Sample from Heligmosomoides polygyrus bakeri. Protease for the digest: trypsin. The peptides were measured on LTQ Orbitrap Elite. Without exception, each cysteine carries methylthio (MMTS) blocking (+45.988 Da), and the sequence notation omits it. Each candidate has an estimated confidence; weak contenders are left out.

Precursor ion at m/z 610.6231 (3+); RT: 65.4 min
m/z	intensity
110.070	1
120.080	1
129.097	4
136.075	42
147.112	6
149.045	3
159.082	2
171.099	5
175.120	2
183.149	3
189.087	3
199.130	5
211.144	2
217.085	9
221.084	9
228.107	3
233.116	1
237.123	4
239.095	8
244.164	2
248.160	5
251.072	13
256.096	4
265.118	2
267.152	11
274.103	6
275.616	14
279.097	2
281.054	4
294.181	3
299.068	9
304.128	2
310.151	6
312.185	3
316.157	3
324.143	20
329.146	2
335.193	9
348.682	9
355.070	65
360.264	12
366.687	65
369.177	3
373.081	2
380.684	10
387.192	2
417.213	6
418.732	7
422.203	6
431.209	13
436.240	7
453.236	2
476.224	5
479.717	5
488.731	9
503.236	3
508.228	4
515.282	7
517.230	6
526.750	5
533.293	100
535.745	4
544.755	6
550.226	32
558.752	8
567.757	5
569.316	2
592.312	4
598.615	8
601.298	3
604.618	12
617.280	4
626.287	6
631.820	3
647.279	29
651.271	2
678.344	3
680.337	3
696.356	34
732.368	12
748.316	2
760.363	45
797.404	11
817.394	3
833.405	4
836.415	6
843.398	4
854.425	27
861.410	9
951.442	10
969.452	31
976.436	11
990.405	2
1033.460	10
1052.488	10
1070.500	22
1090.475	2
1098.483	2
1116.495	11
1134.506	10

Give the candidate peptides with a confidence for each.
YDRDPLTDGTYPTSTK 99%

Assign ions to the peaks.
ion	m/z
y5	533.293
b6	760.363
Imm-Y	136.075
y6	696.356
b4	550.226
y9	969.452
b5	647.279
y8	854.425
y10	1070.500
b5++	324.143
b4++	275.616
b7++	431.209
a6	732.368
parent-H2O+++	604.618
y7	797.404
y5++	267.152
b10-H2O	1116.495
b8	976.436
y10-H2O	1052.488
b6++	380.684
y9-H2O	951.442
b9	1033.460
b10	1134.506
b7	861.410
y3	335.193
y6++	348.682
b10-H2O++	558.752
y4	436.240
y5-H2O	515.282
b7-H2O++	422.203
y1	147.112
b9++	517.230
int TDG	274.103
y8-H2O	836.415
y9-H2O++	476.224
b8-H2O++	479.717
y10-H2O++	526.750
y2	248.160
b10++	567.757
int TY-CO	237.123
b7-H2O	843.398
b9-H2O++	508.228
y12-H2O++	631.820
int PL-CO	183.149
int TS	189.087
y6-H2O	678.344
int PL	211.144
int TY	265.118
b2	279.097

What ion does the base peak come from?
The signal at m/z 533.293 corresponds to y5, namely the last 5 residues (PTSTK), charge 1+.

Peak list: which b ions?
b2, b4, b5, b6, b7, b8, b9 and b10.